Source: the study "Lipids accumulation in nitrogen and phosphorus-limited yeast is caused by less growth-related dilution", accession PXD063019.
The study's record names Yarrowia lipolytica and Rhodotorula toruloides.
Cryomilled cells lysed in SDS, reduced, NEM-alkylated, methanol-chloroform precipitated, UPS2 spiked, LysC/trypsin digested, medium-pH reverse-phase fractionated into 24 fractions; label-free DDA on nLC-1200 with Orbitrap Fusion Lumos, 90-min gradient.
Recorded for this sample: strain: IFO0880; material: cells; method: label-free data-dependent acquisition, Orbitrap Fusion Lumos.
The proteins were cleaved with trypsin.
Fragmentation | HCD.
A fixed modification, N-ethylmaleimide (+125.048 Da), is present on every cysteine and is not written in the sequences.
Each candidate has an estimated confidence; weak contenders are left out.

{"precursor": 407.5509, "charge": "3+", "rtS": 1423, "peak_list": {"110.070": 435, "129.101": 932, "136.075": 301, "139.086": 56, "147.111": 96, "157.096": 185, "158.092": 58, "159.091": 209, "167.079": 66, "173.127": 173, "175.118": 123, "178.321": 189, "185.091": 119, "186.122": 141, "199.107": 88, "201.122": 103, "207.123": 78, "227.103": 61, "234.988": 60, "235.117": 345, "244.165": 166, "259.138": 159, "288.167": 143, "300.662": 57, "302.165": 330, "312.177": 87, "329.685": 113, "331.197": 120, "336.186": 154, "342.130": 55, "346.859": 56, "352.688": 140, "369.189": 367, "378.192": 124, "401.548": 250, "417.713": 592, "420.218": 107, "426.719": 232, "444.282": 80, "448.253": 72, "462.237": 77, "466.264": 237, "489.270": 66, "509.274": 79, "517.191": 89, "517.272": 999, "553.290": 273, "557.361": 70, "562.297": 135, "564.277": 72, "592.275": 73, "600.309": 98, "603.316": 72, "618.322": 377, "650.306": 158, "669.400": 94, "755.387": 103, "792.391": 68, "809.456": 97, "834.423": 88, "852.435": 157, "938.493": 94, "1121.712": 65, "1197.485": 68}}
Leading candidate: PSLAPHTPTGSR
Posterior probability: 99%
Elemental formula: C52H85N17O17
Cleavages seen: 9 of 11
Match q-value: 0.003
Assignments:
| m/z | ion |
|---|---|
| 110.070 | Imm-H |
| 157.096 | a2 |
| 158.092 | y1-NH3 |
| 167.079 | b2-H2O |
| 173.127 | int SL-CO |
| 175.118 | y1 |
| 185.091 | b2 |
| 199.107 | int TP |
| 201.122 | int SL |
| 207.123 | int PH-CO |
| 235.117 | int PH |
| 259.138 | y5++ |
| 300.662 | y6-H2O++ |
| 302.165 | b6++ |
| 352.688 | b7++ |
| 369.189 | y7-H2O++ |
| 378.192 | y7++ |
| 401.548 | prec-H2O+++ |
| 417.713 | y8-H2O++ |
| 420.218 | y4 |
| 426.719 | y8++ |
| 448.253 | b5-H2O |
| 462.237 | y9++ |
| 466.264 | b5 |
| 517.272 | y5 |
| 553.290 | y11-H2O++ |
| 562.297 | y11++ |
| 600.309 | y6-H2O |
| 603.316 | b6 |
| 618.322 | y6 |
| 834.423 | y8-H2O |
| 852.435 | y8 |